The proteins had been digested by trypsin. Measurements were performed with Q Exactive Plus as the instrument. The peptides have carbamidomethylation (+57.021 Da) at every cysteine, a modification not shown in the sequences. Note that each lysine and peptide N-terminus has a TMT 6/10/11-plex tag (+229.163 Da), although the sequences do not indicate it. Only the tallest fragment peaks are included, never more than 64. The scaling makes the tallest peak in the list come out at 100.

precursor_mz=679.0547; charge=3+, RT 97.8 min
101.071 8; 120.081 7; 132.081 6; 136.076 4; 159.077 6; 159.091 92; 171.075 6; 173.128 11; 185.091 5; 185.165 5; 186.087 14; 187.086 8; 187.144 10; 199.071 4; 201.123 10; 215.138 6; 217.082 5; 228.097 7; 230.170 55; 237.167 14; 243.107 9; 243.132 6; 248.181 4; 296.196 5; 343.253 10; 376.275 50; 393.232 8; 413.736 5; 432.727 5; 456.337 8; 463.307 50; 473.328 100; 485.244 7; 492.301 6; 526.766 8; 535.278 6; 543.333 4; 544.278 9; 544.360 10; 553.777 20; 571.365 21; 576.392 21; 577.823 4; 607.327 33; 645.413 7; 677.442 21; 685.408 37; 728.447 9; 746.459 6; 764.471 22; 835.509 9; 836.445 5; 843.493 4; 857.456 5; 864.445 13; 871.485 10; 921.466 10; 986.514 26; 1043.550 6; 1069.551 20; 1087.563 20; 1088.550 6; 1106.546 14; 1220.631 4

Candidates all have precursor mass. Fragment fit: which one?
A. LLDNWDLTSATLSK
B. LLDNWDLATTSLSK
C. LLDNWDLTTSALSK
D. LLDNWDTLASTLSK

D, sequence LLDNWDTLASTLSK. Totals of matched b and y ions: 11 for A, 10 for B, 10 for C and 13 for D.

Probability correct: 0.99
Fragment annotation:
| m/z | ion |
|---|---|
| 376.275 | y1 |
| 463.307 | y2 |
| 576.392 | y3 |
| 677.442 | y4 |
| 764.471 | y5 |
| 835.509 | y6 |
| 343.253 | b1 |
| 456.337 | b2 |
| 571.365 | b3 |
| 685.408 | b4 |
| 871.485 | b5 |
| 986.514 | b6 |
| 1087.563 | b7 |
| 746.459 | y5-H2O |
| 1069.551 | b7-H2O |
| 843.493 | a5 |
| 159.077 | int(AS) |
| 173.128 | int(LS-CO) |
| 187.144 | int(TL-CO) |
| 199.071 | int(DT-H2O) |
| 201.123 | int(LS) |
| 215.138 | int(TL) |
| 217.082 | int(DT) |
| 159.091 | immonium W |
| 230.170 | cleaved tag |